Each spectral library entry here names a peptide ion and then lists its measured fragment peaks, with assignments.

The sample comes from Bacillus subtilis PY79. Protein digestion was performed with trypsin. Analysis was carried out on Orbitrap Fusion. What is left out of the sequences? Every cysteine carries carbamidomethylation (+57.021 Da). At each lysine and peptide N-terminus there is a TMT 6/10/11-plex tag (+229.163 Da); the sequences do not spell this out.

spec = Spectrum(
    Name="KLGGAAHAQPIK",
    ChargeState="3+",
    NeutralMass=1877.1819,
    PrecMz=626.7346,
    mass_to_charge=[110.07, 150.12, 158.14, 176.16, 181.11, 183.15, 209.10, 230.17, 248.18, 259.27, 317.26, 319.15, 337.16, 376.28, 428.29, 437.29, 442.80, 489.36, 499.35, 546.85, 559.43, 582.37, 585.41, 586.41, 591.31, 696.46, 697.45, 700.51, 714.47, 727.46, 750.47, 757.54, 768.48, 785.51, 798.50, 814.56, 857.60, 885.59, 902.62, 907.57, 922.57, 928.64, 935.56, 956.63, 1006.60, 1049.70, 1065.69, 1093.69, 1094.59, 1095.60, 1134.66, 1136.73, 1164.73, 1181.76, 1264.79, 1292.78, 1561.93, 1563.94, 1649.03, 1703.04, 1720.06, 1814.10, 1861.17, 1878.19],
    relInt=[233, 18, 17, 27, 28, 18, 62, 184, 104, 751, 29, 34, 26, 324, 38, 21, 20, 105, 22, 25, 20, 18, 26, 956, 37, 93, 201, 24, 95, 19, 26, 24, 25, 169, 26, 161, 304, 586, 49, 46, 54, 336, 41, 999, 40, 37, 797, 930, 25, 26, 52, 98, 397, 181, 89, 343, 26, 34, 29, 85, 252, 30, 103, 284],
    label=["imm. H", "", "", "", "internal AH-CO", "", "internal AH", "cleaved tag", "", "", "", "", "internal HAQ", "y1", "", "", "", "y2", "", "", "a1", "", "", "y3", "", "y4-H2O", "y4-NH3", "b2", "y4", "", "", "b3", "y5-NH3", "y5", "", "b4", "a5", "b5", "", "", "y6", "a6", "", "b6", "", "", "a7", "b7", "", "", "", "a8", "b8", "", "a9", "b9", "", "", "", "", "", "", "", "parent"]
)
Confidence: firm

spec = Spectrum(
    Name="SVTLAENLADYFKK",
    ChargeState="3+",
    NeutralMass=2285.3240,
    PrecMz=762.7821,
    mass_to_charge=[110.07, 120.08, 136.08, 159.13, 176.16, 178.23, 188.16, 201.09, 230.17, 248.18, 259.27, 289.21, 315.26, 317.20, 343.26, 376.28, 388.28, 416.27, 473.29, 499.31, 503.27, 517.32, 522.84, 576.41, 580.35, 602.41, 612.39, 630.40, 650.34, 701.44, 723.48, 733.54, 802.49, 830.48, 880.61, 885.54, 886.54, 944.53, 1000.56, 1043.67, 1056.11, 1057.61, 1064.61, 1071.60, 1128.64, 1158.69, 1185.68, 1226.66, 1229.73, 1243.68, 1299.73, 1428.77, 1456.86, 1499.81, 1511.86, 1586.90, 1656.94, 1872.08, 1970.07, 2057.18, 2112.18, 2129.21, 2269.32, 2286.34],
    relInt=[58, 40, 29, 12, 44, 41, 38, 12, 280, 154, 999, 27, 24, 84, 15, 103, 33, 63, 17, 20, 13, 109, 25, 26, 17, 24, 22, 121, 24, 136, 26, 58, 15, 98, 36, 41, 93, 112, 29, 206, 13, 41, 17, 26, 18, 52, 12, 13, 77, 53, 25, 12, 28, 20, 14, 23, 27, 19, 12, 42, 58, 302, 46, 342],
    label=["", "imm. F", "imm. Y", "", "", "", "", "", "cleaved tag", "", "", "a1", "", "b1", "", "y1", "a2", "b2", "", "b3-H2O", "", "b3", "", "", "", "a4", "b4-H2O", "b4", "", "b5", "", "y2", "a6", "b6", "y3", "", "", "b7", "", "y4", "", "b8", "", "", "b9", "y5", "", "b10-NH3", "y6", "b10", "", "", "y8", "", "", "", "y10", "", "", "", "", "", "", "parent"]
)
Confidence: firm

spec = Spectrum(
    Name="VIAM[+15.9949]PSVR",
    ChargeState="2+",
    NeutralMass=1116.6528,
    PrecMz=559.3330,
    mass_to_charge=[110.07, 136.08, 175.12, 176.16, 188.16, 230.17, 247.20, 248.18, 257.16, 259.26, 259.28, 274.19, 301.24, 315.18, 329.24, 369.19, 376.28, 414.33, 415.23, 441.25, 442.32, 456.26, 458.27, 505.32, 513.28, 513.36, 524.28, 538.30, 541.31, 579.30, 596.40, 612.35, 660.40, 692.39, 725.43, 752.49, 762.47, 780.48, 824.50, 851.56, 878.51, 895.53, 942.44, 959.46, 959.55, 1026.64, 1035.66, 1053.66, 1102.64, 1117.67],
    relInt=[41, 25, 107, 17, 21, 186, 24, 99, 24, 278, 248, 13, 95, 23, 93, 13, 22, 68, 26, 46, 55, 81, 46, 12, 11, 121, 13, 23, 23, 54, 103, 46, 38, 16, 122, 11, 27, 68, 50, 11, 23, 331, 14, 50, 17, 17, 27, 999, 44, 43],
    label=["", "", "y1", "", "", "cleaved tag", "", "", "y2-NH3", "", "", "y2", "a1", "", "b1", "", "", "a2", "", "y4-NH3", "b2", "", "y4", "", "", "b3", "", "", "y5-CH4SO", "", "b4-CH4SO", "y6-CH4SO", "b4", "", "y7-CH4SO", "", "", "b6-CH4SO", "", "", "", "", "", "", "", "", "", "", "", "parent"]
)
Confidence: firm

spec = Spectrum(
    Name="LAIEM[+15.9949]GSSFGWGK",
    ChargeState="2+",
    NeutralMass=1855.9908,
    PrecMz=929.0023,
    mass_to_charge=[150.09, 150.11, 157.13, 159.09, 159.13, 176.16, 178.24, 188.16, 230.17, 247.18, 248.18, 259.27, 273.21, 301.24, 315.26, 343.26, 376.28, 386.30, 414.29, 433.30, 442.26, 499.38, 519.27, 527.38, 570.42, 619.38, 628.43, 656.42, 676.40, 739.46, 796.48, 823.47, 853.99, 855.52, 865.51, 883.51, 910.50, 942.55, 952.53, 970.54, 997.53, 1006.54, 1054.56, 1089.61, 1099.61, 1137.59, 1174.63, 1180.59, 1248.62, 1266.64, 1332.71, 1342.93, 1379.72, 1450.76, 1634.87, 1793.01],
    relInt=[25, 63, 10, 14, 11, 46, 13, 38, 396, 12, 183, 999, 11, 11, 139, 192, 72, 44, 274, 135, 10, 70, 12, 138, 20, 57, 69, 142, 80, 34, 27, 82, 18, 21, 11, 45, 58, 13, 19, 26, 38, 12, 68, 10, 14, 69, 32, 35, 24, 78, 17, 16, 25, 22, 68, 206],
    label=["", "", "", "imm. W", "", "", "", "", "cleaved tag", "", "", "", "", "", "a1", "b1", "y1", "a2", "b2", "y2", "", "a3", "y8-NH3++", "b3", "", "y3", "a4", "b4", "y4", "b5-CH4SO", "b6-CH4SO", "y5", "", "", "", "b7-CH4SO", "y6", "", "", "b8-CH4SO", "y7", "", "y8", "", "", "y9-CH4SO", "b10-CH4SO", "", "", "y10-CH4SO", "", "", "y11-CH4SO", "y12-CH4SO", "", ""]
)
Confidence: firm

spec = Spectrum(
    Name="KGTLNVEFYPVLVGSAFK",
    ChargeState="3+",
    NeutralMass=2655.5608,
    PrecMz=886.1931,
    mass_to_charge=[120.08, 136.08, 169.13, 176.16, 178.23, 185.17, 197.13, 220.19, 230.17, 248.18, 259.27, 260.22, 261.12, 264.18, 310.21, 360.19, 376.28, 403.34, 486.32, 522.86, 523.35, 535.86, 587.43, 594.38, 600.37, 601.38, 674.91, 681.42, 717.50, 738.44, 742.44, 745.50, 756.44, 815.50, 830.59, 837.51, 858.59, 914.57, 944.64, 950.59, 972.63, 1043.61, 1043.71, 1049.66, 1071.70, 1146.71, 1156.73, 1172.75, 1183.72, 1190.68, 1200.74, 1301.80, 1319.81, 1330.79, 1347.81, 1465.87, 1482.88, 1493.86, 1510.87, 1607.93],
    relInt=[30, 35, 58, 12, 18, 11, 66, 30, 94, 470, 445, 10, 10, 20, 55, 11, 96, 11, 13, 10, 96, 11, 27, 58, 16, 51, 33, 61, 20, 265, 14, 43, 22, 10, 42, 147, 66, 13, 60, 102, 500, 27, 148, 25, 267, 114, 24, 172, 30, 18, 999, 19, 142, 25, 512, 11, 92, 10, 175, 12],
    label=["imm. F", "imm. Y", "internal PV-CO", "", "", "", "internal PV", "", "cleaved tag", "", "", "", "internal YP", "", "internal PVL", "internal YPV", "y1", "", "", "", "y2", "", "b1", "y3", "", "", "", "y4", "a3", "y5", "", "b3", "", "", "a4", "y6", "b4", "", "a5", "y7", "b5", "", "a6", "y8", "b6", "y9", "", "a7", "b7-NH3", "", "b7", "", "a8", "b8-NH3", "b8", "", "a9", "", "b9", "b10"]
)
Confidence: firm